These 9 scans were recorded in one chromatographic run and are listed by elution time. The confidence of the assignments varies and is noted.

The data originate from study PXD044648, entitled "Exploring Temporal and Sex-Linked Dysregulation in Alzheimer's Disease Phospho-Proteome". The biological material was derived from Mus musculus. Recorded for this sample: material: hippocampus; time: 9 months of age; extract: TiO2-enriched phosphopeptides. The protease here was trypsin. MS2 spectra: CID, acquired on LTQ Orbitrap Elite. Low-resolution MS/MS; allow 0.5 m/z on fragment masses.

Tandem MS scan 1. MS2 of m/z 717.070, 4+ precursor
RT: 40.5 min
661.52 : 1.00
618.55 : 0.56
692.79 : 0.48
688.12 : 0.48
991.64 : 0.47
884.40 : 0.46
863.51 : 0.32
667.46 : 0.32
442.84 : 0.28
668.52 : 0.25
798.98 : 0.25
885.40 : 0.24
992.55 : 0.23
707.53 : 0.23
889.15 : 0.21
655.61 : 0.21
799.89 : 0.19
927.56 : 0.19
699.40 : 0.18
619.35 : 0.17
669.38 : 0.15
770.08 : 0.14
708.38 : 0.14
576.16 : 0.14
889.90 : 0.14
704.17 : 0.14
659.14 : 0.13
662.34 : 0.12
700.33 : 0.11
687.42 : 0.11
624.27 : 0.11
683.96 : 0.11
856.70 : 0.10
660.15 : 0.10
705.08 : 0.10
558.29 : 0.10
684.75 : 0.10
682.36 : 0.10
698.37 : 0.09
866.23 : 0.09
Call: M(ox)QVDQEEPHTEEQQQQPQTPAENK
Assignment confidence: 90%
Theoretical neutral mass: 2864.2519 Da | Intensity explained: 23% | Cleavages seen: 4 of 23 | Order not shown by the fragments: M1-Q14, P17-T19, P20-K24
Assignments:
661.52 : 1.00 "n/a"
618.55 : 0.56 "n/a"
692.79 : 0.48 "n/a"
688.12 : 0.48 "n/a"
991.64 : 0.47 "b(16)^2"
884.40 : 0.46 "y(8)"
863.51 : 0.32 "b(14)^2"
667.46 : 0.32 "n/a"
442.84 : 0.28 "y(8)^2"
668.52 : 0.25 "n/a"
798.98 : 0.25 "n/a"
885.40 : 0.24 "y(8) iso1"
992.55 : 0.23 "n/a"
707.53 : 0.23 "n/a"
889.15 : 0.21 "n/a"
655.61 : 0.21 "n/a"
799.89 : 0.19 "n/a"
927.56 : 0.19 "b(15)^2"
699.40 : 0.18 "n/a"
619.35 : 0.17 "n/a"
669.38 : 0.15 "n/a"
770.08 : 0.14 "n/a"
708.38 : 0.14 "n/a"
576.16 : 0.14 "n/a"
889.90 : 0.14 "n/a"
704.17 : 0.14 "n/a"
659.14 : 0.13 "n/a"
662.34 : 0.12 "n/a"
700.33 : 0.11 "n/a"
687.42 : 0.11 "n/a"
624.27 : 0.11 "n/a"
683.96 : 0.11 "n/a"
856.70 : 0.10 "n/a"
660.15 : 0.10 "n/a"
705.08 : 0.10 "n/a"
558.29 : 0.10 "y(5)"
684.75 : 0.10 "n/a"
682.36 : 0.10 "n/a"
698.37 : 0.09 "n/a"
866.23 : 0.09 "n/a"

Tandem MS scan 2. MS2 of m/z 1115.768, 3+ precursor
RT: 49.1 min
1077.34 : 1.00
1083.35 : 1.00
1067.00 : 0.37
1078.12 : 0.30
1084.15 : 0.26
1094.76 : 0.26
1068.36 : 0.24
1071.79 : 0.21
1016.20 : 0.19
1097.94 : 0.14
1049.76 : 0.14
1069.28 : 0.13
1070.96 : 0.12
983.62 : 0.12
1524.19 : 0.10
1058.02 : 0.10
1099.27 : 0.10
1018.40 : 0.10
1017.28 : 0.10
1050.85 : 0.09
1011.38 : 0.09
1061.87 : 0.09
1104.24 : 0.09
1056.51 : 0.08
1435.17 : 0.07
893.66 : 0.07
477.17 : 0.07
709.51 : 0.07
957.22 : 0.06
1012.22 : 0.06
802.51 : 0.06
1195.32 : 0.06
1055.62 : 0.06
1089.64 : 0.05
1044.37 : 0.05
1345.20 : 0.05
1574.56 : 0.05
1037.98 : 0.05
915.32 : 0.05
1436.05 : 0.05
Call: TPTPLM(ox)ANDSTETS(ph)EAGEEEEDHEGDSENK
Assignment confidence: 25%
Could also be: TPTPLM(ox)ANDS(ph)TETSEAGEEEEDHEGDSENK, 20%; TPTPLM(ox)ANDST(ph)ETSEAGEEEEDHEGDSENK, 15%; T(ph)PTPLM(ox)ANDSTETSEAGEEEEDHEGDSENK, 10%
The peaks do not settle the modification site.
Assignments (best match):
1077.34 : 1.00 "n/a"
1083.35 : 1.00 "parent-H3PO4^3"
1067.00 : 0.37 "n/a"
1078.12 : 0.30 "n/a"
1084.15 : 0.26 "n/a"
1094.76 : 0.26 "n/a"
1068.36 : 0.24 "n/a"
1071.79 : 0.21 "n/a"
1016.20 : 0.19 "y(27)^3"
1097.94 : 0.14 "n/a"
1049.76 : 0.14 "y(28)^3 or y(29)-H3PO4^3"
1069.28 : 0.13 "n/a"
1070.96 : 0.12 "n/a"
983.62 : 0.12 "y(27)-H3PO4^3 or y(26)^3"
1524.19 : 0.10 "n/a"
1058.02 : 0.10 "n/a"
1099.27 : 0.10 "n/a"
1018.40 : 0.10 "n/a"
1017.28 : 0.10 "n/a"
1050.85 : 0.09 "n/a"
1011.38 : 0.09 "n/a"
1061.87 : 0.09 "n/a"
1104.24 : 0.09 "n/a"
1056.51 : 0.08 "n/a"
1435.17 : 0.07 "b(26)^2"
893.66 : 0.07 "n/a"
477.17 : 0.07 "y(4)"
709.51 : 0.07 "y(12)^2"
957.22 : 0.06 "n/a"
1012.22 : 0.06 "n/a"
802.51 : 0.06 "y(14)^2"
1195.32 : 0.06 "y(21)^2"
1055.62 : 0.06 "n/a"
1089.64 : 0.05 "n/a"
1044.37 : 0.05 "b(10)"
1345.20 : 0.05 "y(24)^2"
1574.56 : 0.05 "y(28)^2"
1037.98 : 0.05 "n/a"
915.32 : 0.05 "y(8)"
1436.05 : 0.05 "n/a"

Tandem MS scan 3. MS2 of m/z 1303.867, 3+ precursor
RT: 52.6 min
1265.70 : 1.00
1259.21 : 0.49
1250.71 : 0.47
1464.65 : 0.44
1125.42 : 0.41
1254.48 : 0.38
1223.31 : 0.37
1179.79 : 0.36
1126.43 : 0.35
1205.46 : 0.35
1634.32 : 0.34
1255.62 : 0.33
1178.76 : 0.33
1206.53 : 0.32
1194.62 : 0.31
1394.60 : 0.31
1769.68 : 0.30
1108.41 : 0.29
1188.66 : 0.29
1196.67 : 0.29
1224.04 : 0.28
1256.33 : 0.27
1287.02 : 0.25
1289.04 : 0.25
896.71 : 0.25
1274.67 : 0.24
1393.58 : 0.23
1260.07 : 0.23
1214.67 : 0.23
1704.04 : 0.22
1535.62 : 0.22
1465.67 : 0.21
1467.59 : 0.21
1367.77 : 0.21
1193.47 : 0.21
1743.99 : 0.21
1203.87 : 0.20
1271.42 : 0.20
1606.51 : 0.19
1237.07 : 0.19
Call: EAQGQEGEEAEEGEEKEEEEGAAATS(ph)PPAEEAASPEK
Assignment confidence: 50%
Could also be: EAQGQEGEEAEEGEEKEEEEGAAATSPPAEEAAS(ph)PEK, 35%
The peaks do not settle the modification site.
Assignments (best match):
1265.70 : 1.00 "n/a"
1259.21 : 0.49 "b(24)^2"
1250.71 : 0.47 "n/a"
1464.65 : 0.44 "y(14)"
1125.42 : 0.41 "y(11)"
1254.48 : 0.38 "n/a"
1223.31 : 0.37 "b(23)^2"
1179.79 : 0.36 "n/a"
1126.43 : 0.35 "y(11) iso1"
1205.46 : 0.35 "n/a"
1634.32 : 0.34 "y(31)^2"
1255.62 : 0.33 "n/a"
1178.76 : 0.33 "n/a"
1206.53 : 0.32 "n/a"
1194.62 : 0.31 "y(34)^3 or y(12)-H3PO4"
1394.60 : 0.31 "n/a"
1769.68 : 0.30 "b(34)^2"
1108.41 : 0.29 "y(11)-NH3"
1188.66 : 0.29 "n/a"
1196.67 : 0.29 "n/a"
1224.04 : 0.28 "n/a"
1256.33 : 0.27 "n/a"
1287.02 : 0.25 "n/a"
1289.04 : 0.25 "n/a"
896.71 : 0.25 "y(18)^2"
1274.67 : 0.24 "n/a"
1393.58 : 0.23 "y(13)"
1260.07 : 0.23 "n/a"
1214.67 : 0.23 "b(23)-H2O^2"
1704.04 : 0.22 "n/a"
1535.62 : 0.22 "y(15)"
1465.67 : 0.21 "y(14) iso1"
1467.59 : 0.21 "y(28)-H2O^2"
1367.77 : 0.21 "n/a"
1193.47 : 0.21 "n/a"
1743.99 : 0.21 "n/a"
1203.87 : 0.20 "n/a"
1271.42 : 0.20 "parent-H3PO4^3"
1606.51 : 0.19 "y(16)"
1237.07 : 0.19 "n/a"

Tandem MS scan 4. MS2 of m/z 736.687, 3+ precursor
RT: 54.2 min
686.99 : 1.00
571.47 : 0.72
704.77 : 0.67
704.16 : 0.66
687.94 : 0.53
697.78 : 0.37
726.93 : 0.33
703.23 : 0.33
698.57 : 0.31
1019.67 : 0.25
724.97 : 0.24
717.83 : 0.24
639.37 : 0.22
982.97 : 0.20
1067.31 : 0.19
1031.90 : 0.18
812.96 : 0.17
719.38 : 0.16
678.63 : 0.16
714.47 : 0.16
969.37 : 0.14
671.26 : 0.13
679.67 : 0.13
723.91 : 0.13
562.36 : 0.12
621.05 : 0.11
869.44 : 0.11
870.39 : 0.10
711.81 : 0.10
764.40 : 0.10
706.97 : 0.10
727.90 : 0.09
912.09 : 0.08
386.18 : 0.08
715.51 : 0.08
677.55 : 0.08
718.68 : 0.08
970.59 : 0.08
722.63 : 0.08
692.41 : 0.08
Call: AT(ph)PATEESTVPATQSSALPAAK
Assignment confidence: 70%
Could also be: ATPAT(ph)EESTVPATQSSALPAAK, 20%
The peaks do not settle the modification site.
Assignments (best match):
686.99 : 1.00 "n/a"
571.47 : 0.72 "y(12)^2"
704.77 : 0.67 "n/a"
704.16 : 0.66 "parent-H3PO4^3"
687.94 : 0.53 "n/a"
697.78 : 0.37 "n/a"
726.93 : 0.33 "n/a"
703.23 : 0.33 "n/a"
698.57 : 0.31 "n/a"
1019.67 : 0.25 "n/a"
724.97 : 0.24 "n/a"
717.83 : 0.24 "n/a"
639.37 : 0.22 "y(7)-H2O"
982.97 : 0.20 "b(21)-H3PO4^2"
1067.31 : 0.19 "b(10)"
1031.90 : 0.18 "b(21)^2"
812.96 : 0.17 "n/a"
719.38 : 0.16 "n/a"
678.63 : 0.16 "n/a"
714.47 : 0.16 "n/a"
969.37 : 0.14 "b(10)-H3PO4"
671.26 : 0.13 "y(14)^2"
679.67 : 0.13 "n/a"
723.91 : 0.13 "b(14)-H2O^2"
562.36 : 0.12 "n/a"
621.05 : 0.11 "y(13)^2"
869.44 : 0.11 "n/a"
870.39 : 0.10 "n/a"
711.81 : 0.10 "n/a"
764.40 : 0.10 "n/a"
706.97 : 0.10 "n/a"
727.90 : 0.09 "n/a"
912.09 : 0.08 "b(18)^2"
386.18 : 0.08 "y(4)"
715.51 : 0.08 "n/a"
677.55 : 0.08 "n/a"
718.68 : 0.08 "n/a"
970.59 : 0.08 "n/a"
722.63 : 0.08 "n/a"
692.41 : 0.08 "n/a"

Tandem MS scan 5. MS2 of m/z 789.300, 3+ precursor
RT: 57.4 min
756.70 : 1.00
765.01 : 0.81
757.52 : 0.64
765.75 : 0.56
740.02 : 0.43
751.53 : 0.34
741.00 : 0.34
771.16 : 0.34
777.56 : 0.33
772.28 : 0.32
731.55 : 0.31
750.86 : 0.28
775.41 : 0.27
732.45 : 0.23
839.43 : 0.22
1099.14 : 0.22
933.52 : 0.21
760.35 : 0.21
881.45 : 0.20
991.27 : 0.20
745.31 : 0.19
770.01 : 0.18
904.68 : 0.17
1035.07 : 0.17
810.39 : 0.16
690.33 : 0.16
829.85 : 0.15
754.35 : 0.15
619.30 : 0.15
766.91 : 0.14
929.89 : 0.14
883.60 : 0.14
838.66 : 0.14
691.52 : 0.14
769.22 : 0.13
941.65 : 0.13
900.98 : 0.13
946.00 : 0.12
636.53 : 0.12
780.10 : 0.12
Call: FLESAAADVSDEDEDEDT(ph)DGR
Assignment confidence: 70%
Could also be: FLESAAADVS(ph)DEDEDEDTDGR, 20%
The peaks do not settle the modification site.
Assignments (best match):
756.70 : 1.00 "parent-H3PO4^3"
765.01 : 0.81 "n/a"
757.52 : 0.64 "n/a"
765.75 : 0.56 "n/a"
740.02 : 0.43 "n/a"
751.53 : 0.34 "n/a"
741.00 : 0.34 "n/a"
771.16 : 0.34 "n/a"
777.56 : 0.33 "n/a"
772.28 : 0.32 "n/a"
731.55 : 0.31 "y(12)^2 or b(14)-H2O^2"
750.86 : 0.28 "n/a"
775.41 : 0.27 "n/a"
732.45 : 0.23 "n/a"
839.43 : 0.22 "n/a"
1099.14 : 0.22 "n/a"
933.52 : 0.21 "n/a"
760.35 : 0.21 "n/a"
881.45 : 0.20 "n/a"
991.27 : 0.20 "n/a"
745.31 : 0.19 "n/a"
770.01 : 0.18 "n/a"
904.68 : 0.17 "n/a"
1035.07 : 0.17 "n/a"
810.39 : 0.16 "n/a"
690.33 : 0.16 "b(7)"
829.85 : 0.15 "n/a"
754.35 : 0.15 "y(6)-H2O"
619.30 : 0.15 "b(6)"
766.91 : 0.14 "n/a"
929.89 : 0.14 "n/a"
883.60 : 0.14 "n/a"
838.66 : 0.14 "y(14)^2"
691.52 : 0.14 "n/a"
769.22 : 0.13 "n/a"
941.65 : 0.13 "n/a"
900.98 : 0.13 "n/a"
946.00 : 0.12 "n/a"
636.53 : 0.12 "n/a"
780.10 : 0.12 "n/a"

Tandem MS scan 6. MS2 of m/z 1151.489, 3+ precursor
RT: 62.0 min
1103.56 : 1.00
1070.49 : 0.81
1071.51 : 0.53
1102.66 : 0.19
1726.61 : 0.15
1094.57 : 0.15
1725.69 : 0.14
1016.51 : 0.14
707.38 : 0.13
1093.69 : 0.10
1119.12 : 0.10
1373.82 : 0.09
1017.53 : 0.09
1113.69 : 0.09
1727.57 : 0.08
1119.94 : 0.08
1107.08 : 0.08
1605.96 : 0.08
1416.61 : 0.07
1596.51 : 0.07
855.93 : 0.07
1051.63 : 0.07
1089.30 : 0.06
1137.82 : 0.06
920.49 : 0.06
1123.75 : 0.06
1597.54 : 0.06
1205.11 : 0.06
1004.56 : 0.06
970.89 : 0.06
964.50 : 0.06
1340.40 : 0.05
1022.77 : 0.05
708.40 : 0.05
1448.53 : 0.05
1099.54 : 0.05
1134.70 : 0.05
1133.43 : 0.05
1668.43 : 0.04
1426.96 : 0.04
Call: LEEGVAS(ph)DEEEAEGAEPGSAPGQEPEAPPPATPQ
Assignment confidence: 55%
Assignments:
1103.56 : 1.00 "n/a"
1070.49 : 0.81 "n/a"
1071.51 : 0.53 "n/a"
1102.66 : 0.19 "n/a"
1726.61 : 0.15 "b(16) iso1"
1094.57 : 0.15 "n/a"
1725.69 : 0.14 "b(16)"
1016.51 : 0.14 "n/a"
707.38 : 0.13 "y(7)"
1093.69 : 0.10 "n/a"
1119.12 : 0.10 "parent-H3PO4^3"
1373.82 : 0.09 "b(27)^2"
1017.53 : 0.09 "n/a"
1113.69 : 0.09 "n/a"
1727.57 : 0.08 "n/a"
1119.94 : 0.08 "n/a"
1107.08 : 0.08 "n/a"
1605.96 : 0.08 "n/a"
1416.61 : 0.07 "n/a"
1596.51 : 0.07 "b(15)"
855.93 : 0.07 "n/a"
1051.63 : 0.07 "n/a"
1089.30 : 0.06 "n/a"
1137.82 : 0.06 "n/a"
920.49 : 0.06 "n/a"
1123.75 : 0.06 "n/a"
1597.54 : 0.06 "b(15) iso1"
1205.11 : 0.06 "n/a"
1004.56 : 0.06 "y(10)"
970.89 : 0.06 "n/a"
964.50 : 0.06 "n/a"
1340.40 : 0.05 "n/a"
1022.77 : 0.05 "n/a"
708.40 : 0.05 "y(7) iso1"
1448.53 : 0.05 "n/a"
1099.54 : 0.05 "n/a"
1134.70 : 0.05 "n/a"
1133.43 : 0.05 "y(11)"
1668.43 : 0.04 "n/a"
1426.96 : 0.04 "n/a"

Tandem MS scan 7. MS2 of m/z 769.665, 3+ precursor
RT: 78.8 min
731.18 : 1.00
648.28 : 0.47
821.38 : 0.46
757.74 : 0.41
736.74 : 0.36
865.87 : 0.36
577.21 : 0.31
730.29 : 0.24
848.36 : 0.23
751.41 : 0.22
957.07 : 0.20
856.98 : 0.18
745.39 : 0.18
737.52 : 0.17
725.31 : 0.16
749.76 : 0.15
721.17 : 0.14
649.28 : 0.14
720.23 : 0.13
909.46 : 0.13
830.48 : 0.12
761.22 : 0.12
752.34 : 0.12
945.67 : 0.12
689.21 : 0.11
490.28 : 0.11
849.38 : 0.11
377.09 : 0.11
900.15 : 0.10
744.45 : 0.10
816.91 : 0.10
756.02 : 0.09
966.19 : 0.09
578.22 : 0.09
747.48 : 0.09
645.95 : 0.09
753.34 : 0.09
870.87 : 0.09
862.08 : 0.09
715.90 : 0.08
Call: GS(ph)PTGSS(ph)PNNASELSLASLTEK
Assignment confidence: 35%
Could also be: GS(ph)PTGSSPNNAS(ph)ELSLASLTEK, 15%; GSPTGSS(ph)PNNAS(ph)ELSLASLTEK, 15%; GSPTGS(ph)S(ph)PNNASELSLASLTEK, 5%
The peaks do not settle the modification site.
Assignments (best match):
731.18 : 1.00 "n/a"
648.28 : 0.47 "y(6)"
821.38 : 0.46 "b(16)-H2O^2"
757.74 : 0.41 "n/a"
736.74 : 0.36 "parent-H3PO4^3"
865.87 : 0.36 "b(17)^2"
577.21 : 0.31 "y(5)"
730.29 : 0.24 "n/a"
848.36 : 0.23 "y(8)"
751.41 : 0.22 "n/a"
957.07 : 0.20 "n/a"
856.98 : 0.18 "n/a"
745.39 : 0.18 "n/a"
737.52 : 0.17 "n/a"
725.31 : 0.16 "n/a"
749.76 : 0.15 "n/a"
721.17 : 0.14 "b(14)-H2O^2"
649.28 : 0.14 "y(6) iso1"
720.23 : 0.13 "n/a"
909.46 : 0.13 "b(18)^2"
830.48 : 0.12 "n/a"
761.22 : 0.12 "y(7)"
752.34 : 0.12 "n/a"
945.67 : 0.12 "n/a"
689.21 : 0.11 "n/a"
490.28 : 0.11 "y(4)"
849.38 : 0.11 "y(8) iso1"
377.09 : 0.11 "y(3)"
900.15 : 0.10 "n/a"
744.45 : 0.10 "n/a"
816.91 : 0.10 "b(17)-H3PO4^2"
756.02 : 0.09 "n/a"
966.19 : 0.09 "n/a"
578.22 : 0.09 "y(5) iso1"
747.48 : 0.09 "n/a"
645.95 : 0.09 "n/a"
753.34 : 0.09 "n/a"
870.87 : 0.09 "y(16)^2"
862.08 : 0.09 "n/a"
715.90 : 0.08 "n/a"

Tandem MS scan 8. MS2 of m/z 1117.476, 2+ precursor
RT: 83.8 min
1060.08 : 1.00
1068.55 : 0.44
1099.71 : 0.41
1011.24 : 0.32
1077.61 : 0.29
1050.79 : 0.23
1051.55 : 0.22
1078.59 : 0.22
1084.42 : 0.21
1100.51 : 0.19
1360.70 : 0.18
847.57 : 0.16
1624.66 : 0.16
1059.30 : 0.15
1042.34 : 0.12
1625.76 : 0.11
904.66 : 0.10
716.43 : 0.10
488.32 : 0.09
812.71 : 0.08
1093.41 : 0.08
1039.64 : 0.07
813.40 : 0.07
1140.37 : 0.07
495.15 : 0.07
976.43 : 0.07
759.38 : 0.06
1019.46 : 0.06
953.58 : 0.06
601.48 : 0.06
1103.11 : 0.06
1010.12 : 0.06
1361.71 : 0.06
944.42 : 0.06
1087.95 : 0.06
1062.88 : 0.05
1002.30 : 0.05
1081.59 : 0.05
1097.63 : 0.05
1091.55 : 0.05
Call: QSLNS(ph)PS(ph)PGETEMDLLVTR
Assignment confidence: 95%
Could also be: QS(ph)LNSPS(ph)PGETEMDLLVTR, 5%
The peaks do not settle the modification site.
Theoretical neutral mass: 2232.9375 Da | Intensity explained: 47% | Cleavages seen: 10 of 18 | Order not shown by the fragments: Q1-S2, N4-S5, P6-S7, P8-E10, L16-R19
Assignments (best match):
1060.08 : 1.00 "n/a"
1068.55 : 0.44 "parent-H3PO4^2"
1099.71 : 0.41 "n/a"
1011.24 : 0.32 "b(9)-NH3"
1077.61 : 0.29 "y(9)"
1050.79 : 0.23 "n/a"
1051.55 : 0.22 "n/a"
1078.59 : 0.22 "y(9) iso1"
1084.42 : 0.21 "n/a"
1100.51 : 0.19 "n/a"
1360.70 : 0.18 "y(12)"
847.57 : 0.16 "y(7)"
1624.66 : 0.16 "y(14)"
1059.30 : 0.15 "b(10)-H3PO4"
1042.34 : 0.12 "n/a"
1625.76 : 0.11 "y(14) iso1"
904.66 : 0.10 "y(16)-H3PO4^2"
716.43 : 0.10 "y(6)"
488.32 : 0.09 "y(4)"
812.71 : 0.08 "y(14)^2"
1093.41 : 0.08 "n/a"
1039.64 : 0.07 "n/a"
813.40 : 0.07 "n/a"
1140.37 : 0.07 "b(10)-NH3"
495.15 : 0.07 "n/a"
976.43 : 0.07 "y(8)"
759.38 : 0.06 "n/a"
1019.46 : 0.06 "n/a"
953.58 : 0.06 "y(16)^2"
601.48 : 0.06 "y(5)"
1103.11 : 0.06 "n/a"
1010.12 : 0.06 "y(17)^2"
1361.71 : 0.06 "y(12) iso1"
944.42 : 0.06 "y(16)-H2O^2"
1087.95 : 0.06 "n/a"
1062.88 : 0.05 "n/a"
1002.30 : 0.05 "n/a"
1081.59 : 0.05 "n/a"
1097.63 : 0.05 "n/a"
1091.55 : 0.05 "n/a"

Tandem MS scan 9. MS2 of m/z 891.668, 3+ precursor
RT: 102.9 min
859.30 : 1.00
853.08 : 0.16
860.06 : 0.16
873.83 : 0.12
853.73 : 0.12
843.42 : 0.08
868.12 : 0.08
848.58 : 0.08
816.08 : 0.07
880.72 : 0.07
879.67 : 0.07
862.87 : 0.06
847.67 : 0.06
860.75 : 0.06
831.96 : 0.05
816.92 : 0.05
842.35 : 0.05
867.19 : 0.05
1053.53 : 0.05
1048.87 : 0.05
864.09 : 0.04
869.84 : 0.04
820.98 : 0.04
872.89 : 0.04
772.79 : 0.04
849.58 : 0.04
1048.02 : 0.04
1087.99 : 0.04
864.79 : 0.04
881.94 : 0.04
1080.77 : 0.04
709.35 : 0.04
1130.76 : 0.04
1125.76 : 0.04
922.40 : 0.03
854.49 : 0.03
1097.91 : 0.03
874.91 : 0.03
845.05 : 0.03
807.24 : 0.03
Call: S(ph)GSYDEASEEITDS(ph)FWEVGNYK
Assignment confidence: 10%
Could also be: SGS(ph)YDEASEEITDS(ph)FWEVGNYK, 5%; S(ph)GS(ph)YDEASEEITDSFWEVGNYK, 5%; S(ph)GSYDEAS(ph)EEITDSFWEVGNYK, 5%
The peaks do not settle the modification site.
Assignments (best match):
859.30 : 1.00 "parent-H3PO4^3"
853.08 : 0.16 "n/a"
860.06 : 0.16 "n/a"
873.83 : 0.12 "n/a"
853.73 : 0.12 "n/a"
843.42 : 0.08 "n/a"
868.12 : 0.08 "n/a"
848.58 : 0.08 "n/a"
816.08 : 0.07 "n/a"
880.72 : 0.07 "n/a"
879.67 : 0.07 "n/a"
862.87 : 0.06 "n/a"
847.67 : 0.06 "n/a"
860.75 : 0.06 "n/a"
831.96 : 0.05 "n/a"
816.92 : 0.05 "n/a"
842.35 : 0.05 "n/a"
867.19 : 0.05 "n/a"
1053.53 : 0.05 "n/a"
1048.87 : 0.05 "n/a"
864.09 : 0.04 "n/a"
869.84 : 0.04 "n/a"
820.98 : 0.04 "n/a"
872.89 : 0.04 "n/a"
772.79 : 0.04 "n/a"
849.58 : 0.04 "n/a"
1048.02 : 0.04 "n/a"
1087.99 : 0.04 "n/a"
864.79 : 0.04 "n/a"
881.94 : 0.04 "n/a"
1080.77 : 0.04 "n/a"
709.35 : 0.04 "y(6)"
1130.76 : 0.04 "n/a"
1125.76 : 0.04 "n/a"
922.40 : 0.03 "n/a"
854.49 : 0.03 "n/a"
1097.91 : 0.03 "n/a"
874.91 : 0.03 "n/a"
845.05 : 0.03 "n/a"
807.24 : 0.03 "n/a"